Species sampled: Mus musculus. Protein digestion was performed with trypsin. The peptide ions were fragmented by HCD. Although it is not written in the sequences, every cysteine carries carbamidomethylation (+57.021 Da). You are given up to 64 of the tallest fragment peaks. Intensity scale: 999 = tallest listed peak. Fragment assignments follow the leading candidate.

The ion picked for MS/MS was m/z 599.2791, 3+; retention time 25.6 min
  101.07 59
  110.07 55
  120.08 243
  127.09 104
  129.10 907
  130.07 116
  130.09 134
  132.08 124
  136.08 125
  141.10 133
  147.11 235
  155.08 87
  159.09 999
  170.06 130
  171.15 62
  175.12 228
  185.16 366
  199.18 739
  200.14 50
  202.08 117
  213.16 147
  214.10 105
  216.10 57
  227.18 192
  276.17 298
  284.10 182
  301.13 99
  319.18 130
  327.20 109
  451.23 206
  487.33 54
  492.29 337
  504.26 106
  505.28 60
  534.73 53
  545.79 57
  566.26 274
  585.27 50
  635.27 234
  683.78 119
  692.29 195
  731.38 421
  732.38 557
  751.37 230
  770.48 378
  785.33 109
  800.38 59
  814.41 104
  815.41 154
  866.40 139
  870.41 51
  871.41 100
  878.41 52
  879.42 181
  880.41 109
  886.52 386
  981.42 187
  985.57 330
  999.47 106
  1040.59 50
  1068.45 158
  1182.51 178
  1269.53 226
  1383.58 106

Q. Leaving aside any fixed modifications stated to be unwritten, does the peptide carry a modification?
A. No modifications to list.

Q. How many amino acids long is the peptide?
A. Length: 15 residues.

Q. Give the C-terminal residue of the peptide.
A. Arginine (R)

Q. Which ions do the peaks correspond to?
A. 120.08 Imm-F, 159.09 Imm-W, 175.12 y1, 199.18 a2, 227.18 b2, 451.23 y3, 534.73 y9(2+), 566.26 y4, 635.27 y11(2+), 683.78 y12-NH3(2+), 692.29 y12(2+), 751.37 y6, 785.33 y13(2+), 815.41 b7, 866.40 y7, 981.42 y8, 1068.45 y9, 1182.51 y10, 1269.53 y11, 1383.58 y12

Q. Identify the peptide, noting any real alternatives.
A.
1) LLWNSNSDDGKDFER, probability 0.99